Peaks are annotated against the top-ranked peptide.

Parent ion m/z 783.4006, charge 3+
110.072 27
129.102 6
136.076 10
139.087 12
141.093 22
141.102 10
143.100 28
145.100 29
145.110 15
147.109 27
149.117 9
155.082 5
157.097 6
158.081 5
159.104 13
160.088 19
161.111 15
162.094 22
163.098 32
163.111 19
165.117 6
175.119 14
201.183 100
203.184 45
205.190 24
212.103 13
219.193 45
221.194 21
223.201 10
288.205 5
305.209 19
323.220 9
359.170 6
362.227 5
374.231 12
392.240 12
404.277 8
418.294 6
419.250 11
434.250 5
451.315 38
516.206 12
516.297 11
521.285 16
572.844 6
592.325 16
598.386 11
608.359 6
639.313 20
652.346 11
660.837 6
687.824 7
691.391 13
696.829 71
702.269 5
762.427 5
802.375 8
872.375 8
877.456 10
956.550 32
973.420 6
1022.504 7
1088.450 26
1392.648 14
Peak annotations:
ion	m/z
y1	451.315
y2	598.386
y5	956.550
b1	392.240
b2	521.285
b3	592.325
b4	691.391
b5	762.427
b6	877.456
b9²⁺	639.313
b10	1392.648
b10²⁺	696.829
b12²⁺	802.375
b10-H2O²⁺	687.824
int(PNF)	359.170
int(DRED)	516.206
intact tag	305.209
Plausible peptides:
- [iTRAQ8plex]-SEAVADREDDPNFFK[iTRAQ8plex], 0.99
Calculated mass: 2347.1906 Da | Mass error: -4.5 ppm | Backbone bonds with an ion: 11 of 14 | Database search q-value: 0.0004 | Organism: Homo sapiens | Specificity: one end was not made by the enzyme

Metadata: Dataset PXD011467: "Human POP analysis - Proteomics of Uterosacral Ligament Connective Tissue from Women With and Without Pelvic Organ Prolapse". The biological source of the sample is Homo sapiens. Experimental condition: material: uterosacral ligament connective tissue. The proteins underwent trypsin digestion. Tandem mass spectra were obtained on Q Exactive.